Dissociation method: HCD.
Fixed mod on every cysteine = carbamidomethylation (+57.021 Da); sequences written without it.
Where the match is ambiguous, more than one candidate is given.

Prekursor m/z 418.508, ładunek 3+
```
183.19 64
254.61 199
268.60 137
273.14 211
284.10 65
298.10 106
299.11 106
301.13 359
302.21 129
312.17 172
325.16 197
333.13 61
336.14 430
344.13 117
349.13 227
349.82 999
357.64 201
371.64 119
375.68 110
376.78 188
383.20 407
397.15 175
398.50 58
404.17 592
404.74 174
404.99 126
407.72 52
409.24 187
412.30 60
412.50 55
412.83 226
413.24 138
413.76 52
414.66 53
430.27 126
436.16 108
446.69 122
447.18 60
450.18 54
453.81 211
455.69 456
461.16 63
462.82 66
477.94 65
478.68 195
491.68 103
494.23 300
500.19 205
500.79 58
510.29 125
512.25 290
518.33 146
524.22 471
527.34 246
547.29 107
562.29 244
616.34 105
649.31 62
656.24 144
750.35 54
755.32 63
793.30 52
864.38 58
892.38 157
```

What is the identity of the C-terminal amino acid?
H, histidine.

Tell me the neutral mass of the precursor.
1252.502 Da, obtained as 3 × (m/z − 1.00728).

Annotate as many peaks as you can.
349.82  y9³⁺
524.22  y9²⁺
455.69  y8²⁺
383.20  y4
494.23  y5-H2O
512.25  y5
412.83  p-NH3³⁺
500.19  b8²⁺
325.16  y6²⁺
312.17  y3
892.38  y8-H2O
446.69  y8-H2O²⁺
371.64  b5²⁺
344.13  b2
375.68  y7²⁺
436.16  b6²⁺
649.31  y6
412.50  p-H2O³⁺
750.35  y7

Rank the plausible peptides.
(+43.01)-YHCTHEAGVH
How sure: 99%
Competing matches: none found